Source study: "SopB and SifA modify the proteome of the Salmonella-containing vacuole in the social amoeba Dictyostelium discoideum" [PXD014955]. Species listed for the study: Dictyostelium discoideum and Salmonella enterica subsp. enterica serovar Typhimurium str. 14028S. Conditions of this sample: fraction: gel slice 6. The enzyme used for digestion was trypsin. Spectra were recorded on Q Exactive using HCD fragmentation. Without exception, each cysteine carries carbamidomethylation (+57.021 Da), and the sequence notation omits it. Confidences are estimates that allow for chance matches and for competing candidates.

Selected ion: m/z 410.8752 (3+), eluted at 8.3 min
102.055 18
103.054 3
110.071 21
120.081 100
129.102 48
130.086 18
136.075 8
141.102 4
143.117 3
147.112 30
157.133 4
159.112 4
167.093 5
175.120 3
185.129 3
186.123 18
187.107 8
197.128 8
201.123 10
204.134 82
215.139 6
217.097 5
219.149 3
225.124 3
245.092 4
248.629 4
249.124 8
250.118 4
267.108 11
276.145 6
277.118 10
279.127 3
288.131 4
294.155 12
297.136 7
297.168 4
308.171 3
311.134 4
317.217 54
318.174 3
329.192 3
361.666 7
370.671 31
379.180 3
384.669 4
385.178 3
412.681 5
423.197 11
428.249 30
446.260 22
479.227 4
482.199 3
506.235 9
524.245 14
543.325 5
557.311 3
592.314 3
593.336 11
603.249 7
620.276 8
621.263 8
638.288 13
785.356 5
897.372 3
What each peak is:
147.112 → y1+
204.134 → y2+
317.217 → y3+
159.112 → y3++
446.260 → y4+
297.168 → y5++
294.155 → b3+
423.197 → b4+
524.245 → b5+
638.288 → b6+
785.356 → b7+
130.086 → y1-NH3+
186.123 → y2-H2O+
187.107 → y2-NH3+
428.249 → y4-H2O+
276.145 → b3-H2O+
506.235 → b5-H2O+
620.276 → b6-H2O+
621.263 → b6-NH3+
311.134 → b6-NH3++
384.669 → b7-NH3++
897.372 → b8-NH3+
129.102 → a2+
249.124 → internal FE-CO
267.108 → internal HE
277.118 → internal FE
482.199 → internal HETN
102.055 → immonium E
110.071 → immonium H
120.081 → immonium F
Peptide: GVHETNFEIGK
Confidence: confident
Monoisotopic mass: 1229.6041 Da
Error: -0.2 ppm
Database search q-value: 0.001
Taxon: Dictyostelium discoideum
Observed mass: 1229.604 Da
Residues the ladder does not order: G1-H3